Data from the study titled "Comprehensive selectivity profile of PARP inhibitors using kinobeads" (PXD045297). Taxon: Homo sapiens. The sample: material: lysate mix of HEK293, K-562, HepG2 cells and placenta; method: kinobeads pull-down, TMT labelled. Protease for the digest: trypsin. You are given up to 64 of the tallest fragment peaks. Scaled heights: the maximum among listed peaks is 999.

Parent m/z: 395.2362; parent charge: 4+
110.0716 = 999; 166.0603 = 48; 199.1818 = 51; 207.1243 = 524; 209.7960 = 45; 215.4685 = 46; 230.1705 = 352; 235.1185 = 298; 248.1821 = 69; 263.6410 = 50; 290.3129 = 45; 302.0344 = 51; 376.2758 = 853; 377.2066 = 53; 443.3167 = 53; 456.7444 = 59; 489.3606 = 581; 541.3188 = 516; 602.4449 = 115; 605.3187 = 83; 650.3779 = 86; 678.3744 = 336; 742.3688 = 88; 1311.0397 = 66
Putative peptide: (tmt)-M(ox)LDHPHIIK(tmt)
Est. probability: 0.99
Modified residues: a TMT 6/10/11-plex tag on the N-terminus, oxidation on M1 and a TMT 6/10/11-plex tag on K9 | Chemical formula: C66[13C]8H122N16[15N]2O17S | Monoisotopic mass: 1576.9165 Da | Precursor error: -0.5 ppm | Bond coverage: 5 of 8 | Protein match: Serine/threonine-protein kinase SIK2 (SIK2, Q9H0K1) | Location: 73-81 | Observed mass: 1576.916 Da | Order taken from the database: L2-D3, H4-H6
Identified fragments: imm. H at 110.0716, int HP-CO at 207.1243, tag ion at 230.1705, int HP at 235.1185, y(1) at 376.2758, b(1) at 377.2066, y(2) at 489.3606, b(3)-CH4SO at 541.3188, y(3) at 602.4449, b(3) at 605.3187, b(4)-CH4SO at 678.3744